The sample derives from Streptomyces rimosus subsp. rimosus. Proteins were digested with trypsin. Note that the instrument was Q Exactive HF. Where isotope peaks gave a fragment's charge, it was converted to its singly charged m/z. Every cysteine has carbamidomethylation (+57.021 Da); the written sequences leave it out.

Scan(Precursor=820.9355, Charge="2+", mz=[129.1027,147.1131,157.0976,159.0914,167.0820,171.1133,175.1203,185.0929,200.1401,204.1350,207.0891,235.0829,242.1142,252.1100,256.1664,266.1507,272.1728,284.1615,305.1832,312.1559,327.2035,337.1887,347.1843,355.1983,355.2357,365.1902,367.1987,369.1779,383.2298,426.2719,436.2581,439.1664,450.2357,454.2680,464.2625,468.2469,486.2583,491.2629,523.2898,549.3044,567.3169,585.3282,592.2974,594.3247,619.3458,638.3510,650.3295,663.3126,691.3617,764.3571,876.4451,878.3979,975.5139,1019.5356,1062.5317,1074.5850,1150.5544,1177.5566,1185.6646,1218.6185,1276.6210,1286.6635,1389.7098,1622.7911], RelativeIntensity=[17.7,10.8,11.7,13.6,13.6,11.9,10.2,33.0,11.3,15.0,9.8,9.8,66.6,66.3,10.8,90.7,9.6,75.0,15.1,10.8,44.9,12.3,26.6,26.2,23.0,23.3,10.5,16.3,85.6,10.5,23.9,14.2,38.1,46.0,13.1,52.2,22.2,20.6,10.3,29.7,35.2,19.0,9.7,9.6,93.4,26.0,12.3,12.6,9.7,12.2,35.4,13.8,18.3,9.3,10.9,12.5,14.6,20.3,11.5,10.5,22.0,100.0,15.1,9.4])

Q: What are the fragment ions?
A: {"1286.66": "y13+", "242.11": "b3+", "468.25": "int. PDVVG", "327.20": "a4+", "876.45": "y9+", "185.09": "b2+", "355.20": "b4+", "975.51": "y10+", "129.10": "y1-H2O+", "167.08": "b2-H2O+", "1074.59": "y11+", "337.19": "b4-H2O+", "157.10": "a2+", "200.14": "y2-H2O+", "256.17": "int. VVG", "312.16": "int. PDV", "147.11": "y1+", "592.30": "y6+", "691.36": "y7+"}

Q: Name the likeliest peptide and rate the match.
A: SPGLPDVVGQVTESGAK, 0.90

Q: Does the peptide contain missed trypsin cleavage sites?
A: Zero.

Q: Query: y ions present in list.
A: y1, y6, y7, y9, y10, y11 and y13.

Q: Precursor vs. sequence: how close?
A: Compared with the calculated m/z (820.9281), the error amounts to +9.0 ppm.